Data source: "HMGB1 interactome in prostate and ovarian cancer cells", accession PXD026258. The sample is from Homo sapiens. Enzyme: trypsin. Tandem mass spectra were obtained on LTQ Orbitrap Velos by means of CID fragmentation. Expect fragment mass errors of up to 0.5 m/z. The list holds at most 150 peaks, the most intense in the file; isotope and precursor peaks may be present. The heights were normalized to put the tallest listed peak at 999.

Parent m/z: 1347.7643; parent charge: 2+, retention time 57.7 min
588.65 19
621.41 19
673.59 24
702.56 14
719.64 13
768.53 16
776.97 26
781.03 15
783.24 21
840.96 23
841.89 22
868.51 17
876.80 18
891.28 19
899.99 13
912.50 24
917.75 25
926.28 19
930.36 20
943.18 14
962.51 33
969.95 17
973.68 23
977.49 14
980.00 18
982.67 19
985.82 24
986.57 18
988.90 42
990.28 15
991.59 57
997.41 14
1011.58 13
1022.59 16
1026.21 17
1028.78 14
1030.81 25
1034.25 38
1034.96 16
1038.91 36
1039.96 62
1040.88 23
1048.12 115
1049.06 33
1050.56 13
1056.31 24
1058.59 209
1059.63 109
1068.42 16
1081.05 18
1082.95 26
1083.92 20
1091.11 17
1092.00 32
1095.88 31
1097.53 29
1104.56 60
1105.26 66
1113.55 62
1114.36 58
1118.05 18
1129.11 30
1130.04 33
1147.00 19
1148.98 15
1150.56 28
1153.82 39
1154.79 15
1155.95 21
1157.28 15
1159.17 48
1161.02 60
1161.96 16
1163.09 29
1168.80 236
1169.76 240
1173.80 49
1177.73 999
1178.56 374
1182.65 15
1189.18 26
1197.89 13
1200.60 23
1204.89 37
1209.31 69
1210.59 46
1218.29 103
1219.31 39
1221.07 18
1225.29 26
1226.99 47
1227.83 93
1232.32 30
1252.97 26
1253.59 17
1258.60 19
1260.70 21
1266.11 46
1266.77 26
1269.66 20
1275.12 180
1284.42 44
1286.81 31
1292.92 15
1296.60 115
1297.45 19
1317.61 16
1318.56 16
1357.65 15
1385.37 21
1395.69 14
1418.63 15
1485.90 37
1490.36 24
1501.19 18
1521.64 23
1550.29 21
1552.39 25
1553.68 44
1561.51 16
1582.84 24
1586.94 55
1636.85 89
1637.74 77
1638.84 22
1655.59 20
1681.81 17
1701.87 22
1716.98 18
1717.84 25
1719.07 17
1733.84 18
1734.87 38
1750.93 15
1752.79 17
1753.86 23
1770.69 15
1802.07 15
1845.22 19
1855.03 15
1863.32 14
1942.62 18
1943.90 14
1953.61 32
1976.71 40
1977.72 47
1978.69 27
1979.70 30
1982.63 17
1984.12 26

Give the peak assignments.
  673.59 y6
  1058.59 y9 +RQT
  1173.80 y10 +D
  1286.81 y11 +L
  1485.90 y13 +QA
  1586.94 y14 +T
  1177.73 y21^2
  1636.85 b15
  1275.12 b23^2
  1168.80 y21-18^2
  1218.29 b22^2 or y22-18^2
  1059.63 y9 isotope
  1637.74 b15 isotope

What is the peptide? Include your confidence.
{"LKVPPAINQFTQALDRQTATQLLK": 0.99}

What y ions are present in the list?
y6, y9, y10, y11, y13, y14 and y21.

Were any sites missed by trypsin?
The chain stayed uncut after K2 and R16, which makes 2.

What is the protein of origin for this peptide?
Large ribosomal subunit protein eL8 (RPL7A, P62424), residues 74 to 97.